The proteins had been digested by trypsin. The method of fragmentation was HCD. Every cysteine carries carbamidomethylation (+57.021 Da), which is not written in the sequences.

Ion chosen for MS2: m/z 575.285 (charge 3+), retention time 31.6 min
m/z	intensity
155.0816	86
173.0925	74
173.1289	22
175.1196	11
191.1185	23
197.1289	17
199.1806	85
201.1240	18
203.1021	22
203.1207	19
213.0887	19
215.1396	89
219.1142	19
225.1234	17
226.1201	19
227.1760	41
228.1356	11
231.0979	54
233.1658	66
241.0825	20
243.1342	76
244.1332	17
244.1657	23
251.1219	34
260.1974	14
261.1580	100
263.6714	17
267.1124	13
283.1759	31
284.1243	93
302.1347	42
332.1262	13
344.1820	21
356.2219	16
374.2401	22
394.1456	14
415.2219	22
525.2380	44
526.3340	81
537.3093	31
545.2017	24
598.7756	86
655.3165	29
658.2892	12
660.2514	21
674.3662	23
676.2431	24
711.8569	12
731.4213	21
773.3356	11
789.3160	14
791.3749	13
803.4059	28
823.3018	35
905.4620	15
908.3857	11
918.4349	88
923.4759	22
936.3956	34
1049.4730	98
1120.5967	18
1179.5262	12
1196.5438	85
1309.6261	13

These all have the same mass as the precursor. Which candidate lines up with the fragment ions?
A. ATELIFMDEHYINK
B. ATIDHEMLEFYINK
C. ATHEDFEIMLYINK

It is A, ATELIFMDEHYINK.

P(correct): 99%
Annotation: {"155.0816": "b2-H2O", "173.0925": "b2", "199.1806": "int(LI-CO)", "203.1021": "int(TE-CO)", "213.0887": "int(TE-H2O)", "215.1396": "int(EL-CO)", "225.1234": "int(EL-H2O)", "227.1760": "int(LI)", "228.1356": "int(IN)", "231.0979": "int(TE)", "243.1342": "int(EL)", "261.1580": "y2", "284.1243": "b3-H2O", "302.1347": "b3", "344.1820": "int(TEL)", "374.2401": "y3", "394.1456": "int(FMD)", "415.2219": "b4", "525.2380": "y8++", "537.3093": "y4", "545.2017": "int(DEHY)", "598.7756": "y9++", "655.3165": "y10++", "674.3662": "y5", "711.8569": "y11++", "803.4059": "y6", "918.4349": "y7", "1049.4730": "y8", "1179.5262": "y9-NH3", "1196.5438": "y9", "1309.6261": "y10"}